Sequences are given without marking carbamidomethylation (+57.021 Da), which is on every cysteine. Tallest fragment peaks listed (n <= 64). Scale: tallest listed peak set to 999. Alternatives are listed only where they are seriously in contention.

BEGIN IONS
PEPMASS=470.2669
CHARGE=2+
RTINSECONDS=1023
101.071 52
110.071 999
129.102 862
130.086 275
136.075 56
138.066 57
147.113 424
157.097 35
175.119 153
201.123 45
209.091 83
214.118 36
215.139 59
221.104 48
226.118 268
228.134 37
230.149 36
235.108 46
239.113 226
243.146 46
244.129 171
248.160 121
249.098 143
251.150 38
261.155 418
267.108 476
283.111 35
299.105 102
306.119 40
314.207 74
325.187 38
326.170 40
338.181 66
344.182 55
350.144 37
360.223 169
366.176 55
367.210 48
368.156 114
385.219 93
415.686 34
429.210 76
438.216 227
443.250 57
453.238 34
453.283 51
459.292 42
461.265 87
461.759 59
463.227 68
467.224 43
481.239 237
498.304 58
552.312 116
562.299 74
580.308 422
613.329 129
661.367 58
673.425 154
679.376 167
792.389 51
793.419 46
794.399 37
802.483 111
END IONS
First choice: HETLVVNK (near certain)
Formula: C41H70N12O13
Monoisotopic mass: 938.5185 Da
Mass error: +0.8 ppm
Bond coverage: 6 of 7
From protein: Peptidase M1 leukotriene A4 hydrolase/aminopeptidase C-terminal domain-containing protein (AXG93_3102s1340, A0A176W8A8)
Location: 904-911
Species: Marchantia polymorpha
Precursor neutral mass: 938.519 Da
Peak identities: 110.071 = imm(H); 129.102 = y1-18; 130.086 = y1-17; 147.113 = y1; 214.118 = VN internal; 215.139 = TL internal; 230.149 = y4(2+); 239.113 = a2; 243.146 = y2-18; 244.129 = y2-17; 249.098 = b2-18; 261.155 = y2; 267.108 = b2; 314.207 = TLV internal; 326.170 = ETL-18 internal; 344.182 = ETL internal; 350.144 = b3-18; 360.223 = y3; 368.156 = b3; 443.250 = ETLV internal; 459.292 = y4; 461.265 = prec-18(2+); 463.227 = b4-18; 481.239 = b4; 552.312 = a5; 562.299 = b5-18; 580.308 = b5; 661.367 = b6-18; 673.425 = y6; 679.376 = b6; 793.419 = b7

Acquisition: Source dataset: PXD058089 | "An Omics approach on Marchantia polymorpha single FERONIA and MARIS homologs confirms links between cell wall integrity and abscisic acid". Sampled organism(s): Marchantia polymorpha. Recorded for this sample: run type: fraction series; material: thallus with rhizoids; pooled conditions: Tak-1, Tak-2, Mpfer-1, Mpmri-1; extract: strong cation exchange fractionation; fraction: SCX fraction 7. Cleavage enzyme: trypsin. These are HCD spectra acquired on Q Exactive Plus.